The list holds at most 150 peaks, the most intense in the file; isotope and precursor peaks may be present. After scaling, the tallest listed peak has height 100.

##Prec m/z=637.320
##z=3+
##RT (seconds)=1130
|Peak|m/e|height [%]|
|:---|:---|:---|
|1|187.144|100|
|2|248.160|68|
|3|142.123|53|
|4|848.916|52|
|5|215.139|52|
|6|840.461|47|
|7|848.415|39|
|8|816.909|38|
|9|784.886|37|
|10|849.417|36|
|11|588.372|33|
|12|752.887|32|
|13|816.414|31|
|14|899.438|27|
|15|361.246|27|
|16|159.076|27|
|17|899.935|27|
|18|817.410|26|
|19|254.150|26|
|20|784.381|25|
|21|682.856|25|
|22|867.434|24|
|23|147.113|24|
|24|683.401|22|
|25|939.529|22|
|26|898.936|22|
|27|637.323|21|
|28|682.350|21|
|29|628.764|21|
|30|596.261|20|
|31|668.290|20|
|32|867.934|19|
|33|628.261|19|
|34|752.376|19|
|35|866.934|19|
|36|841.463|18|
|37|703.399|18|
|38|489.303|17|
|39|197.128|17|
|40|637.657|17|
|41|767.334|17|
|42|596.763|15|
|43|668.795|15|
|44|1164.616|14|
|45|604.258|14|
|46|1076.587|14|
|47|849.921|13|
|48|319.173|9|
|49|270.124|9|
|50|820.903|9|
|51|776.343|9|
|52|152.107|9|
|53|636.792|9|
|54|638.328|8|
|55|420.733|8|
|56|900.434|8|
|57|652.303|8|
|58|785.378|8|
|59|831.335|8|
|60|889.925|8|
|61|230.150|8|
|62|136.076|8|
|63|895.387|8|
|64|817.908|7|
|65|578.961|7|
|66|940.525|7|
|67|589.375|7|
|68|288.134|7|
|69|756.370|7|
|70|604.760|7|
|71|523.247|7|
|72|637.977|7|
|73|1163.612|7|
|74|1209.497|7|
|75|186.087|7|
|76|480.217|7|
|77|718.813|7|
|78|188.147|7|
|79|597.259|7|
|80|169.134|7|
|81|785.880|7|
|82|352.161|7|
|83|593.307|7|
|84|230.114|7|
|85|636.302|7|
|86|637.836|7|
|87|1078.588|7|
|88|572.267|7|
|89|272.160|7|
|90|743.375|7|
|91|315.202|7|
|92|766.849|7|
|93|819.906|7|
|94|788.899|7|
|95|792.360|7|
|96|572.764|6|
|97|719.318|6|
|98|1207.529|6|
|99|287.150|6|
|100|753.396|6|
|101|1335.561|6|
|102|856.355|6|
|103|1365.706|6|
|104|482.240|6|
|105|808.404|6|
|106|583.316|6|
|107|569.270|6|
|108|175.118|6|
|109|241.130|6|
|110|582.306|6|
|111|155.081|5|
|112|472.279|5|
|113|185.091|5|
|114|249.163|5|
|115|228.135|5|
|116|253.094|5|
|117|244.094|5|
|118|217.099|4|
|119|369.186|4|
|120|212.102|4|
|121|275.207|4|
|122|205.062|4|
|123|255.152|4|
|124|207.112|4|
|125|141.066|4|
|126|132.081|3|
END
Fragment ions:
m/z 141.066: int TG-H2O
m/z 147.113: y1
m/z 159.076: int TG
m/z 186.087: int GAG
m/z 187.144: a2
m/z 188.147: a2 isotope
m/z 197.128: b2-H2O
m/z 205.062: int GM(+15.99)
m/z 212.102: int TGA-H2O
m/z 215.139: b2
m/z 228.135: int VQ
m/z 230.114: int TGA
m/z 230.150: y2-H2O
m/z 248.160: y2
m/z 249.163: y2 isotope
m/z 253.094: int HD
m/z 254.150: b3-H2O
m/z 255.152: b3-H2O isotope
m/z 272.160: b3
m/z 352.161: int VHD
m/z 361.246: y3
m/z 420.733: y7++
m/z 472.279: y4-NH3
m/z 480.217: int HDVQ
m/z 489.303: y4
m/z 582.306: y10++
m/z 588.372: y5
m/z 589.375: y5 isotope
m/z 637.323: prec+++
m/z 637.657: prec+++ isotope
m/z 682.350: y12++
m/z 682.856: y12++ isotope
m/z 703.399: y6
m/z 752.376: y14-CH4SO++
m/z 766.849: b15-NH3++
m/z 784.381: y14++
m/z 784.886: y14++ isotope
m/z 816.414: y16-CH4SO++
m/z 816.909: y16-CH4SO++ isotope
m/z 817.410: y16-CH4SO++ 2nd isotope
m/z 817.908: y16-CH4SO++ 3rd isotope
m/z 819.906: y15++
m/z 840.461: y7
m/z 841.463: y7 isotope
m/z 848.415: y16++
m/z 848.916: y16++ isotope
m/z 849.417: y16++ 2nd isotope
m/z 849.921: y16++ 3rd isotope
m/z 866.934: y17-CH4SO++
m/z 867.434: y17-CH4SO++ isotope
m/z 867.934: y17-CH4SO++ 2nd isotope
m/z 889.925: y17-H2O++
m/z 898.936: y17++
m/z 899.438: y17++ isotope
m/z 899.935: y17++ 2nd isotope
m/z 900.434: y17++ 3rd isotope
m/z 939.529: y8
m/z 940.525: y8 isotope
m/z 1076.587: y9
m/z 1163.612: y10
Ranked matches:
- ITGAGM(+15.99)AESHVHDVQITK, probability 0.99
Modified residues: oxidation on M6 | Explained intensity: 66% | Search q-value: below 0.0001 | Order not shown by the fragments: G5-M6, A7-E8

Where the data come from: The digest was prepared with trypsin. Acquired on Q Exactive.